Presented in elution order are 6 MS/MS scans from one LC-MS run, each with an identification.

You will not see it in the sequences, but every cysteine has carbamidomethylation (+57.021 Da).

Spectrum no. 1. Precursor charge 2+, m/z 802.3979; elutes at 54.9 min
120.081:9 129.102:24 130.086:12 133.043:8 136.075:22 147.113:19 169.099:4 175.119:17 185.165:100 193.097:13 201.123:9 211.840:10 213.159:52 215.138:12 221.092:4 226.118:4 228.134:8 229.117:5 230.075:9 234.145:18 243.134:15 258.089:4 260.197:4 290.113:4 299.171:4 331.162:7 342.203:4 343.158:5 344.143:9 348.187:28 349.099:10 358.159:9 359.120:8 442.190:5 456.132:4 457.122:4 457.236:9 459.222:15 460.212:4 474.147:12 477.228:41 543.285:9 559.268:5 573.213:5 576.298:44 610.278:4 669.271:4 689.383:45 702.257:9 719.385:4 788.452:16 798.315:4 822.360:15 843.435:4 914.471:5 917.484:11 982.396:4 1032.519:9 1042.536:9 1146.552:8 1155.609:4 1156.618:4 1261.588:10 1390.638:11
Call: VLEDNDEVIVENSK selected as M+1 [99%]
Modified residues: none
Elemental formula: C67H111N17O28
Monoisotopic mass: 1601.7784 Da
Bond coverage: 12 of 13
Stretches of unproven order: V1-L2
Peaks accounted for: 147.113 y1 | 234.145 y2 | 348.187 y3 | 477.228 y4 | 576.298 y5 | 689.383 y6 | 788.452 y7 | 917.484 y8 | 1032.519 y9 | 1146.552 y10 | 1261.588 y11 | 1390.638 y12 | 213.159 b2 | 342.203 b3 | 129.102 y1-18 | 130.086 y1-17 | 331.162 y3-17 | 459.222 y4-18 | 559.268 y5-17 | 669.271 b6-17 | 798.315 b7-17 | 185.165 a2 | 201.123 int EV-28 | 215.138 int LE-28 | 229.117 int EV | 230.075 int DN | 243.134 int LE | 343.158 int VEN | 344.143 int DEV | 358.159 int LED | 359.120 int EDN | 474.147 int EDND

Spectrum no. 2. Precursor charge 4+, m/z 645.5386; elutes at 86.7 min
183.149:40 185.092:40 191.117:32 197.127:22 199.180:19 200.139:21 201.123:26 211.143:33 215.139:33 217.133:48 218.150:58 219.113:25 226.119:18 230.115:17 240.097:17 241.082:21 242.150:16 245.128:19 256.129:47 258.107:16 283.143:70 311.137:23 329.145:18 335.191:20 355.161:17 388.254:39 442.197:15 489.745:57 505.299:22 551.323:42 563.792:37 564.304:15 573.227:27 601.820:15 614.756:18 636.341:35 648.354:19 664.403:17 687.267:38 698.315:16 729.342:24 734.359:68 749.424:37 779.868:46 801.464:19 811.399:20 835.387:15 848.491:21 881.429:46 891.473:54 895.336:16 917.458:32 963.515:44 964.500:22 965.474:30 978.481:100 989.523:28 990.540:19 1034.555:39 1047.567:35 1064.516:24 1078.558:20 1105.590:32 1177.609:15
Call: QEAFDNWETTDDHGMHIYGIAK selected as M+1 [99%]
Modified residues: none
Elemental formula: C113H160N30O38S
Monoisotopic mass: 2577.1231 Da
Bond coverage: 11 of 21
Stretches of unproven order: Q1-E2, F4-E8, T10-D12, G14-M15, G19-I20, A21-K22
Peaks accounted for: 218.150 y2 | 388.254 y4 | 551.323 y5 | 664.403 y6 | 801.464 y7 | 989.523 y9 | 563.792 y10(2+) | 729.342 y13(2+) | 779.868 y14(2+) | 258.107 b2 | 329.145 b3 | 200.139 y2-18 | 201.123 y2-17 | 835.387 y15-18(2+) | 240.097 b2-18 | 241.082 b2-17 | 311.137 b3-18 | 573.227 b5-18 | 687.267 b6-18 | 230.115 a2 | 242.150 int GIA

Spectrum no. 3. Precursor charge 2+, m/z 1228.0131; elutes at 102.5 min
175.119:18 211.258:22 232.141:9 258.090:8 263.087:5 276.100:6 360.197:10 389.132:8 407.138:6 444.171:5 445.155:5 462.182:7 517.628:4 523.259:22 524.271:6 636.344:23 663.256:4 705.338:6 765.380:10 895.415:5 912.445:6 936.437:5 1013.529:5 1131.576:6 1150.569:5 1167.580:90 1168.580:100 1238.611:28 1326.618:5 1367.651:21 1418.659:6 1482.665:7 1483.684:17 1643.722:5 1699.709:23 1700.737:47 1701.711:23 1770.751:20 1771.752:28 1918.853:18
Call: MMGSMFAGCDEAPGTFELYQGR [99%]
Modified residues: only the fixed ones
Elemental formula: C104H155N27O34S4
Monoisotopic mass: 2454.0113 Da
Bond coverage: 15 of 21
Specificity: one end was not made by the enzyme
Stretches of unproven order: G3-S4, M5-F6, G8-C9, P13-T15
Peaks accounted for: 175.119 y1 | 232.141 y2 | 360.197 y3 | 523.259 y4 | 636.344 y5 | 765.380 y6 | 912.445 y7 | 1167.580 y10 | 1238.611 y11 | 1367.651 y12 | 1482.665 y13 | 1699.709 y15 | 1770.751 y16 | 263.087 b2 | 407.138 b4 | 895.415 y7-17 | 1150.569 y10-17 | 389.132 b4-18 | 258.090 int MGS-18 | 276.100 int MGS | 1168.580 y10 M+1 | 1771.752 y16 M+1

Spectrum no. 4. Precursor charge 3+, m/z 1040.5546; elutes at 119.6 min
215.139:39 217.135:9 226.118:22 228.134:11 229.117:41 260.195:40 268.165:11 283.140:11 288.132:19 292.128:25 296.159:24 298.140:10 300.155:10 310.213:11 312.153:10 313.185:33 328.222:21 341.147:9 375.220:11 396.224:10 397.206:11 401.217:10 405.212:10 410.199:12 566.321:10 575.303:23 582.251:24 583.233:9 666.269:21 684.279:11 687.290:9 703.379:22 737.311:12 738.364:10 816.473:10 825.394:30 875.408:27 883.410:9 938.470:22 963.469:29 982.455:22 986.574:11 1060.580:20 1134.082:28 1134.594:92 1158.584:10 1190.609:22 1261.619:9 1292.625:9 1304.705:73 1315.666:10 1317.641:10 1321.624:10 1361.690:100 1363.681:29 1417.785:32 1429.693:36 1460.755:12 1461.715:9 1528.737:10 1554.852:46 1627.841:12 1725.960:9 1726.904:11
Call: QAIDGDTAQVGPQIAVHLGLPVISYAEDIK selected as M+1 [90%]
Modified residues: none
Elemental formula: C139H224N36O45
Monoisotopic mass: 3117.6346 Da
Bond coverage: 12 of 29
Stretches of unproven order: Q1-I3, D4-V10, G11-V16, G19-L20, P21-V22, A26-E27, I29-K30
Peaks accounted for: 260.195 y2 | 375.220 y3 | 575.303 y5 | 738.364 y6 | 825.394 y7 | 938.470 y8 | 1134.594 y10 | 1304.705 y12 | 1417.785 y13 | 1554.852 y14 | 1060.580 y20(2+) | 313.185 b3 | 296.159 b3-17 | 410.199 b4-18 | 582.251 b6-18 | 583.233 b6-17 | 684.279 b7-17 | 982.455 b10-17 | 226.118 int PQ | 228.134 int QV | 229.117 int ID | 268.165 int GLP | 283.140 int GPQ | 300.155 int AID | 310.213 int LPV | 396.224 int GPQI

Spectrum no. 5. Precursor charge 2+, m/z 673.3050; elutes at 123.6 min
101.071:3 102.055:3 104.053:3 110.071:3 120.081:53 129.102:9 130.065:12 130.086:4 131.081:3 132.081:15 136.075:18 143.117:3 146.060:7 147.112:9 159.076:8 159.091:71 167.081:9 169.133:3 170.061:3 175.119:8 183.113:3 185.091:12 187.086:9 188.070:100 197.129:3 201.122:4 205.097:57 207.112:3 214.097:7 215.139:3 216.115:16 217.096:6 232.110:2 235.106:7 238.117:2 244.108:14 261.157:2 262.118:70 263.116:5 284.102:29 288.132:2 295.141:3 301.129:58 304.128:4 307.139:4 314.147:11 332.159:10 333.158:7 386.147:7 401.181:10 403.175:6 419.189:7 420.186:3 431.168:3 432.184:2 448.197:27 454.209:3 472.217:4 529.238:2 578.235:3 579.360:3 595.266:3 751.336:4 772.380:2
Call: WNFFPSFSAGW [99%]
Modified residues: none
Elemental formula: C69H80N14O15
Monoisotopic mass: 1344.5928 Da
Bond coverage: 7 of 10
Specificity: one end was not made by the enzyme
Stretches of unproven order: W1-N2, P5-F7
Peaks accounted for: 205.097 y1 | 262.118 y2 | 333.158 y3 | 420.186 y4 | 751.336 y7 | 301.129 b2 | 448.197 b3 | 595.266 b4 | 187.086 y1-18 | 244.108 y2-18 | 284.102 b2-17 | 431.168 b3-17 | 578.235 b4-17 | 131.081 int SA-28 | 159.076 int SA | 167.081 int PS-18 | 185.091 int PS | 207.112 int SF-28 | 217.096 int SF-18 | 235.106 int SF | 295.141 int FF | 314.147 int FPS-18 | 332.159 int FPS | 419.189 int PSFS | 120.081 imm(F) | 159.091 imm(W)

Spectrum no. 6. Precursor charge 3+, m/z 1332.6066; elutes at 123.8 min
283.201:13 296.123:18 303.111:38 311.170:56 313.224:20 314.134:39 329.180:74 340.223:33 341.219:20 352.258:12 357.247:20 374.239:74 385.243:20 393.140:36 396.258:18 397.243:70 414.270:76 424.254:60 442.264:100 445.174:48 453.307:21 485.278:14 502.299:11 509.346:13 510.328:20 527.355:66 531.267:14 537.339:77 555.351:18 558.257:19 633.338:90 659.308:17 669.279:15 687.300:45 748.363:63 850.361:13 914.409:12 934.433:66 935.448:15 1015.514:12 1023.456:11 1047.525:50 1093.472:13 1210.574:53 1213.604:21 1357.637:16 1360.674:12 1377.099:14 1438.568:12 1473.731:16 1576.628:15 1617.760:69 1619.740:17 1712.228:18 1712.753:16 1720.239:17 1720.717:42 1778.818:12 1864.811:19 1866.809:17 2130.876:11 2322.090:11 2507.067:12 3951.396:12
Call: LTGLGLPSEMQEYTGDDDAHSCPYFYLWDMQGLGK selected as M+1 [90%]
Modified residues: only the fixed ones
Elemental formula: C177H256N42O58S3
Monoisotopic mass: 3993.7536 Da
Bond coverage: 13 of 34
Stretches of unproven order: L1-L4, P7-H20, S21-C22, P23-Y24, G32-K35
Peaks accounted for: 374.239 y4 | 502.299 y5 | 633.338 y6 | 748.363 y7 | 934.433 y8 | 1047.525 y9 | 1210.574 y10 | 1357.637 y11 | 1617.760 y13 | 1864.811 y15 | 1720.717 y29(2+) | 385.243 b4 | 442.264 b5 | 555.351 b6 | 485.278 y5-17 | 1712.228 y29-17(2+) | 424.254 b5-18 | 537.339 b6-18 | 357.247 a4 | 414.270 a5 | 527.355 a6 | 296.123 int PSE-18 | 314.134 int PSE | 329.180 int TGLG | 341.219 int GLGL | 445.174 int PSEM

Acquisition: Multi-omics study (metagenomics, metatranscriptomics, metabolomics and metaproteomics) of fecal microbiomes from people with Parkinson's disease, people with idiopathic REM sleep behaviour disorder (a prodrome of Parkinson's disease) and healthy controls. These runs are label-free metaproteomics of stool samples, aimed at functional differences of the gut microbiome between the groups. Experimental condition: organism: human gut metagenome; material: feces. The protein sample was treated with trypsin for digestion. The mass spectrometer was Q Exactive HF.